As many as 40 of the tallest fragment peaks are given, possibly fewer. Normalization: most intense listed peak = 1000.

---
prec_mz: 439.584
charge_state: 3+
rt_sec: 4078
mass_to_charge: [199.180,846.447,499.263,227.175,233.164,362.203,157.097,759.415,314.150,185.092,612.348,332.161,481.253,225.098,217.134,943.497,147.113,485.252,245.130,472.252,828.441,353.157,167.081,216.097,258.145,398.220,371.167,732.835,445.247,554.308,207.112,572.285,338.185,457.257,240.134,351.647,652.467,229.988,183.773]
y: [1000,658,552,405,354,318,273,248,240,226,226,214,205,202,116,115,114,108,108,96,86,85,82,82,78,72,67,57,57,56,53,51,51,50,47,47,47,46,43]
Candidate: LLFPSFIHSQK
Probability: 0.50
Lower-ranked matches: ILFPSFIHSQK (confidence 0.50)
The sequence fits with Ile and with Leu.
Identified fragments, assuming the first: y1 (147.11), y3 (362.20), y4 (499.26), y5 (612.35), y6 (759.42), y7 (846.45), y8 (943.50), y8++ (472.25), b2 (227.18), y2-NH3 (258.15), y4-H2O (481.25), y7-H2O (828.44), a2 (199.18), int(PS-CO) (157.10), int(PS-H2O) (167.08), int(PS) (185.09), int(SQ) (216.10), int(FP-CO) (217.13), int(HS) (225.10), int(FP) (245.13), int(FPS-H2O) (314.15), int(FPS) (332.16), int(HSQ) (353.16), int(FIH) (398.22), int(LFPS) (445.25), int(SFIH) (485.25)

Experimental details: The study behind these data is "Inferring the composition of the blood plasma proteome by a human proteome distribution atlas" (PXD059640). The biological material was derived from Homo sapiens. The proteins had been digested by trypsin. Instrument: Q Exactive; fragmentation: HCD.